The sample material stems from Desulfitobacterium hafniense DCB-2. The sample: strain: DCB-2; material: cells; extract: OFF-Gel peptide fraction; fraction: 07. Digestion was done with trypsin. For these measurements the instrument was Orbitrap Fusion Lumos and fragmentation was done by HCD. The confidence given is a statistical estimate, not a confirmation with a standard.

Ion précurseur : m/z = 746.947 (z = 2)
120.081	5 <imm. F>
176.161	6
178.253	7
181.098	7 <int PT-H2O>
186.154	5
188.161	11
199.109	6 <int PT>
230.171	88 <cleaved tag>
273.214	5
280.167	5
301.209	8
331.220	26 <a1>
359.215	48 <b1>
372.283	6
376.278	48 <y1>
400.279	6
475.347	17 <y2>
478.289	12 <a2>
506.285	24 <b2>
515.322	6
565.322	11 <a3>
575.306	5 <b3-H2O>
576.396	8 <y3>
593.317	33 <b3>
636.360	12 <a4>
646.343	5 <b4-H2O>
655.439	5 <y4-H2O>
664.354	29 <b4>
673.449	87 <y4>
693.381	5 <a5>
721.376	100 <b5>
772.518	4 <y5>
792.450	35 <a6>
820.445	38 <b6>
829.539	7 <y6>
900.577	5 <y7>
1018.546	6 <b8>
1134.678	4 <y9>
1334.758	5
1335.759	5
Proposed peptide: [+229.1629]-EFSAGVPTVK[+229.1629], 99%
PTMs: a TMT 6/10/11-plex tag on the N-terminus and a TMT 6/10/11-plex tag on K10; Share of listed intensity explained: 90%; Bonds covered: 9 of 9; Protein match: RNA binding S1 domain protein (Dhaf_1388, B8G2C6); Precursor neutral mass: 1491.879 Da; Order taken from the database: none